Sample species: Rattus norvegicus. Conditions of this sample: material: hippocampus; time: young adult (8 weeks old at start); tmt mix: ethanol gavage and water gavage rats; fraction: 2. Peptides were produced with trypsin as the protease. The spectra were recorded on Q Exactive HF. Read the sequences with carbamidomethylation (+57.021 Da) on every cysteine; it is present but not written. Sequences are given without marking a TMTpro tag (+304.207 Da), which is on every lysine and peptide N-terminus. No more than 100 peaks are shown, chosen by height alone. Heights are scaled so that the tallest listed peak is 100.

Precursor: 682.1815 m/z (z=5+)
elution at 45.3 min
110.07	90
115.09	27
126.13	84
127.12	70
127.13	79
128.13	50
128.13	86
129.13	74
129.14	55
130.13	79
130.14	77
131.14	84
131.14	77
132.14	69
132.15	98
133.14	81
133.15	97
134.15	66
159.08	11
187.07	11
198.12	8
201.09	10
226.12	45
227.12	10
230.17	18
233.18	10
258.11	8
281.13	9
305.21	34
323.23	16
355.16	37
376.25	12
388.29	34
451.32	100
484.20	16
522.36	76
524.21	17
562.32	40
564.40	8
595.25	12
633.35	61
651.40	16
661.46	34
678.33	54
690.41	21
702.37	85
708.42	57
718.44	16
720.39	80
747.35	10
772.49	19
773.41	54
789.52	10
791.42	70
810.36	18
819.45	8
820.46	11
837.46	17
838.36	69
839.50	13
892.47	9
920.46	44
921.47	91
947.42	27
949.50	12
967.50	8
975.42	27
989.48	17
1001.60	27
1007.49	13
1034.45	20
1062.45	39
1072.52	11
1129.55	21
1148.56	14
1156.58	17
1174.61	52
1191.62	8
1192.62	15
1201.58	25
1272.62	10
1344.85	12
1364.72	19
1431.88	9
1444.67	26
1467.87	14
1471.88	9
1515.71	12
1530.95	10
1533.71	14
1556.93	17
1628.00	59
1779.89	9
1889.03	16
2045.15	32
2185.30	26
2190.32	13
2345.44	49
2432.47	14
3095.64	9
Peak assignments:
451.32  y1 +K
564.40  y2 +L
661.46  y3 +P
789.52  y4 +Q
1001.60  y6 +PD
1530.95  y8 +PK
1628.00  y9 +P
2345.44  y13
2432.47  y14 +S
678.33  b3 +EED
838.36  b4 +C
975.42  b5 +H
1062.45  b6 +S
1779.89  b10
772.49  y4-NH3
1364.72  b16-H2O++
810.36  a4
947.42  a5
1034.45  a6
718.44  int PTSK
839.50  int PPKPD
110.07  H immonium
305.21  intact tag
126.13  reporter
127.12  reporter
127.13  reporter
128.13  reporter
128.13  reporter
129.13  reporter
129.14  reporter
130.13  reporter
130.14  reporter
131.14  reporter
131.14  reporter
132.14  reporter
132.15  reporter
133.14  reporter
133.15  reporter
134.15  reporter
First choice: EEDCHSPTSKPPKPDQPLK
Chance of being right: 0.99
Molecular formula: C125[13C]28H248N30[15N]8O45S | Theoretical neutral mass: 3405.8709 Da | Explained intensity: 57% | Protein: Eukaryotic translation initiation factor 4B (Eif4b, Q5RKG9) | Protein positions: 454-472 | Observed mass: 3405.871 Da